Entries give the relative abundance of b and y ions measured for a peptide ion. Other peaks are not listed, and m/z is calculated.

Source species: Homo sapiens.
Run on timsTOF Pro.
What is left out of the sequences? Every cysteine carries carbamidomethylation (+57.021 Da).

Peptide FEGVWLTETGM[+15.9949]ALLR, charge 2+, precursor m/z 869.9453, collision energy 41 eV
m=277.118 h=444 b2+
m=288.203 h=141 y2+
m=334.140 h=1000 b3+
m=401.287 h=114 y3+
m=433.208 h=471 b4+
m=472.324 h=131 y4+
m=619.287 h=186 b5+
m=619.360 h=82 y5+
m=676.381 h=177 y6+
m=732.372 h=323 b6+
m=777.429 h=173 y7+
m=833.419 h=163 b7+
m=906.471 h=425 y8+
m=962.462 h=72 b8+
m=1007.519 h=386 y9+
m=1063.510 h=124 b9+
m=1120.603 h=311 y10+
m=1267.566 h=186 b11+
m=1306.682 h=150 y11+
m=1405.751 h=239 y12+

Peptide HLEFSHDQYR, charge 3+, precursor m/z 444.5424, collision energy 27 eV
m=251.150 h=317 b2+
m=338.182 h=228 y2+
m=359.667 h=670 y5++
m=376.180 h=151 b6++
m=380.193 h=174 b3+
m=403.183 h=315 y6++
m=433.693 h=220 b7++
m=466.241 h=525 y3+
m=476.717 h=208 y7++
m=527.261 h=281 b4+
m=541.239 h=192 y8++
m=579.254 h=84 b9++
m=581.268 h=1000 y4+
m=597.781 h=208 y9++
m=614.293 h=511 b5+
m=718.327 h=306 y5+
m=751.352 h=20 b6+
m=805.359 h=693 y6+
m=866.379 h=21 b7+
m=952.427 h=52 y7+
m=1081.470 h=125 y8+

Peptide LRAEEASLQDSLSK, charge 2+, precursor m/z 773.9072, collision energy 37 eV
m=234.145 h=739 y2+
m=434.261 h=717 y4+
m=599.315 h=1000 b5+
m=670.352 h=435 b6+
m=677.346 h=413 y6+
m=757.384 h=522 b7+
m=790.430 h=598 y7+
m=870.468 h=283 b8+
m=948.500 h=391 y9+
m=998.527 h=359 b9+
m=1113.553 h=696 b10+
m=1313.670 h=467 b12+

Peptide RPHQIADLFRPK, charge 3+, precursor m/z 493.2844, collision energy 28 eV
m=244.166 h=284 y2+
m=254.161 h=645 b2+
m=260.143 h=916 b4++
m=352.204 h=426 b6++
m=391.220 h=619 b3+
m=400.267 h=581 y3+
m=409.717 h=432 b7++
m=423.745 h=381 y7++
m=519.279 h=787 b4+
m=547.335 h=832 y4+
m=617.844 h=342 b10++
m=632.363 h=226 b5+
m=660.419 h=690 y5+
m=703.400 h=471 b6+
m=775.446 h=478 y6+
m=818.427 h=652 b7+
m=846.483 h=1000 y7+
m=959.567 h=316 y8+

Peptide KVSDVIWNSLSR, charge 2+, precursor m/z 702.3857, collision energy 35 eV
m=228.171 h=419 b2+
m=315.203 h=234 b3+
m=375.235 h=180 y3+
m=430.230 h=335 b4+
m=462.267 h=809 y4+
m=529.298 h=665 b5+
m=576.310 h=407 y5+
m=642.382 h=270 b6+
m=762.389 h=467 y6+
m=828.461 h=419 b7+
m=875.473 h=1000 y7+
m=942.504 h=180 b8+
m=974.542 h=635 y8+
m=1029.536 h=120 b9+
m=1089.569 h=449 y9+
m=1176.601 h=287 y10+
m=1275.669 h=329 y11+

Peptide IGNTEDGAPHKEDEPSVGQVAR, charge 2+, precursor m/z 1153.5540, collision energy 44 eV
m=630.273 h=853 b6+
m=687.294 h=475 b7+
m=758.332 h=328 b8+
m=813.458 h=394 y8+
m=942.500 h=197 y9+
m=1186.570 h=1000 y11+
m=1314.665 h=180 y12+

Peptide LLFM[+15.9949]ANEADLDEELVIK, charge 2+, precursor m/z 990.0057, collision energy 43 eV
m=227.175 h=921 b2+
m=260.197 h=871 y2+
m=359.265 h=376 y3+
m=374.244 h=1000 b3+
m=472.349 h=257 y4+
m=521.279 h=802 b4+
m=592.316 h=376 b5+
m=601.392 h=515 y5+
m=706.359 h=248 b6+
m=730.435 h=297 y6+
m=835.402 h=544 b7+
m=845.461 h=406 y7+
m=906.439 h=673 b8+
m=958.546 h=238 y8+
m=1073.573 h=525 y9+
m=1144.610 h=465 y10+
m=1273.652 h=406 y11+
m=1387.695 h=436 y12+
m=1458.732 h=346 y13+
m=1620.746 h=743 b14+

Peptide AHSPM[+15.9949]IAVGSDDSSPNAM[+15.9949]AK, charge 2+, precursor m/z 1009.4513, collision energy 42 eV
m=209.103 h=469 b2+
m=296.135 h=789 b3+
m=365.185 h=797 y3+
m=436.222 h=195 y4+
m=540.224 h=195 b5+
m=550.265 h=203 y5+
m=647.318 h=406 y6+
m=653.308 h=484 b6+
m=724.345 h=1000 b7+
m=734.350 h=195 y7+
m=821.382 h=438 y8+
m=823.413 h=398 b8+
m=880.435 h=219 b9+
m=936.409 h=375 y9+
m=1051.436 h=539 y10+
m=1195.490 h=391 y12+
m=1197.521 h=188 b12+
m=1284.552 h=625 b13+
m=1294.558 h=305 y13+
m=1365.595 h=375 y14+
m=1371.584 h=78 b14+

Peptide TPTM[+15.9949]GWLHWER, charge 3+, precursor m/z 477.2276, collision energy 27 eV
m=300.155 h=195 b3+
m=314.154 h=377 y4++
m=370.696 h=272 y5++
m=463.735 h=377 y6++
m=490.241 h=525 y3+
m=492.246 h=179 y7++
m=504.212 h=222 b5+
m=565.764 h=253 y8++
m=616.287 h=642 y9++
m=627.300 h=1000 y4+
m=628.282 h=230 b10++
m=664.814 h=284 y10++
m=740.384 h=479 y5+
m=803.376 h=284 b7+
m=926.463 h=202 y6+
m=983.485 h=198 y7+

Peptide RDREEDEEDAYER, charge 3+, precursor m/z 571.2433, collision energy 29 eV
m=214.622 h=807 b3++
m=304.162 h=591 y2+
m=401.178 h=613 b6++
m=467.225 h=602 y3+
m=513.704 h=462 y8++
m=530.221 h=946 b8++
m=538.262 h=1000 y4+
m=587.734 h=591 b9++
m=623.253 h=667 b10++
m=653.289 h=538 y5+
m=704.784 h=570 b11++
m=720.797 h=925 y11++
m=769.305 h=527 b12++
m=778.311 h=247 y12++
m=782.332 h=516 y6+
m=911.374 h=441 y7+

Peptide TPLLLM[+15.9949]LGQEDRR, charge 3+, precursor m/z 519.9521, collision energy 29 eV
m=331.220 h=425 y2+
m=380.688 h=708 y6++
m=425.276 h=478 b4+
m=437.230 h=425 y7++
m=446.247 h=398 y3+
m=510.748 h=876 y8++
m=538.360 h=115 b5+
m=567.290 h=929 y9++
m=623.832 h=894 y10++
m=680.374 h=1000 y11++
m=685.395 h=257 b6+
m=703.348 h=248 y5+
m=728.901 h=372 y12++
m=873.454 h=89 y7+

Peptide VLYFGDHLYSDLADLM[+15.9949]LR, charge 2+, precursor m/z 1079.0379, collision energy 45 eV
m=376.223 h=408 b3+
m=435.238 h=324 y3+
m=523.292 h=141 b4+
m=548.323 h=873 y4+
m=663.349 h=817 y5+
m=695.340 h=887 b6+
m=734.387 h=1000 y6+
m=832.399 h=549 b7+
m=847.471 h=845 y7+
m=945.483 h=155 b8+
m=962.498 h=380 y8+
m=1049.530 h=958 y9+
m=1108.546 h=774 b9+
m=1212.593 h=578 y10+
m=1310.605 h=451 b11+
m=1325.677 h=352 y11+
m=1609.753 h=901 b14+